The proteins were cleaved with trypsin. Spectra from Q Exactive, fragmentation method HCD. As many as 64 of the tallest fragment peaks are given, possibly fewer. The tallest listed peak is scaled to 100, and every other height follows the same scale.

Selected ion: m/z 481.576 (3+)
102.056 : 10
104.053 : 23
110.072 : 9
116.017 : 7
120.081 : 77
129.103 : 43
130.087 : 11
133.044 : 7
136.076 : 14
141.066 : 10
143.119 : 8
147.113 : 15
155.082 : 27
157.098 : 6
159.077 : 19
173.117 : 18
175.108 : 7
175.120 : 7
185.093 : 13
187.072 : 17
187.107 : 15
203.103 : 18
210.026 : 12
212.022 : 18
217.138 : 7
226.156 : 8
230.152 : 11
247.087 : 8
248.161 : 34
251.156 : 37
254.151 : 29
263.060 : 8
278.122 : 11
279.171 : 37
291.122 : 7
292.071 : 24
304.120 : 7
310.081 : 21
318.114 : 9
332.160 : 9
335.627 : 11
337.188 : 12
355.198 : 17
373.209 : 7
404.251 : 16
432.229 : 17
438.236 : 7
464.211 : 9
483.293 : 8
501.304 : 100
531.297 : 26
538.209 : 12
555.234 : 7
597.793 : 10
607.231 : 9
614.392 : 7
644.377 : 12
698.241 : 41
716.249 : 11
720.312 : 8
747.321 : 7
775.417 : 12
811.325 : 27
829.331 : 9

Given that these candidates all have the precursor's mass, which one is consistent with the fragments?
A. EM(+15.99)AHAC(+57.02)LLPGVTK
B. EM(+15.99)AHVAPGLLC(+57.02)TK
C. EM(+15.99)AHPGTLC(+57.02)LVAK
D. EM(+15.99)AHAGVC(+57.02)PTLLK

Answer: A

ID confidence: confident
Annotated peaks:
- 147.113: y1
- 248.161: y2
- 404.251: y4
- 501.304: y5
- 251.156: y5++
- 614.392: y6
- 716.249: b6
- 829.331: b7
- 129.103: y1-H2O
- 130.087: y1-NH3
- 230.152: y2-H2O
- 483.293: y5-H2O
- 538.209: b5-H2O
- 698.241: b6-H2O
- 811.325: b7-H2O
- 102.056: a1
- 254.151: internal PGV
- 355.198: internal PGVT
- 104.053: imm M
- 110.072: imm H
- 133.044: imm C(cam)